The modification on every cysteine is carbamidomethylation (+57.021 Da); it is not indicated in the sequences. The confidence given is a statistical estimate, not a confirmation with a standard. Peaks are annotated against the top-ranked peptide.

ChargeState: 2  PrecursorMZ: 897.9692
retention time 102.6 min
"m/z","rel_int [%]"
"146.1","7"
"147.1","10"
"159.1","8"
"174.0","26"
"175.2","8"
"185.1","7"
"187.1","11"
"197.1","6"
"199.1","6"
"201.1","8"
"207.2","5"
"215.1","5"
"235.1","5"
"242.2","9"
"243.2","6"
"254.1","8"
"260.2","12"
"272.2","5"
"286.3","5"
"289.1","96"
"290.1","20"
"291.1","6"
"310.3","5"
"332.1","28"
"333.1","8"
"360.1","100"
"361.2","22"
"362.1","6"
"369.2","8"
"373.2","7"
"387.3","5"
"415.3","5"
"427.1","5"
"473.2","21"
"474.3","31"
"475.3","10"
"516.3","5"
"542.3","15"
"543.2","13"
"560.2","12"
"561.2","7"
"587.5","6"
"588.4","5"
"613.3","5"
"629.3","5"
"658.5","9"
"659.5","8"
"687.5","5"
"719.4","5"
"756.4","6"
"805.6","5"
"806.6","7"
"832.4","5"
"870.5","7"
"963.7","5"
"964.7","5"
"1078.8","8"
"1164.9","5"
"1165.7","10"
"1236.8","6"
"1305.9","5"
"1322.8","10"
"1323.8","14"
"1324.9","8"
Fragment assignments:
ion	m/z
b3	360.1
b2	289.1
y4	474.3
a3	332.1
b1	174.0
b3 M+1	361.2
b4	473.2
b5-H2O	542.3
y2	260.2
b5	560.2
y13	1322.8
y1	147.1
y4 M+1	475.3
y2-H2O	242.2
y6	658.5
a1	146.1
y3	373.2
y5	587.5
y9	963.7
b6-H2O	613.3
b8	832.4
y7	805.6
Candidates, best first:
1. [+42.0106]-MDALSASNGTFALTLLK, 99%
Mods: acetylation on the N-terminus
Chemical formula: C79H131N19O26S
Calculated mass: 1793.9233 Da
Precursor error: +0.3 ppm
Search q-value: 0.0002

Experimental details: The protease used was trypsin. Fragmentation method: HCD. Expect fragment mass errors of up to 0.5 m/z.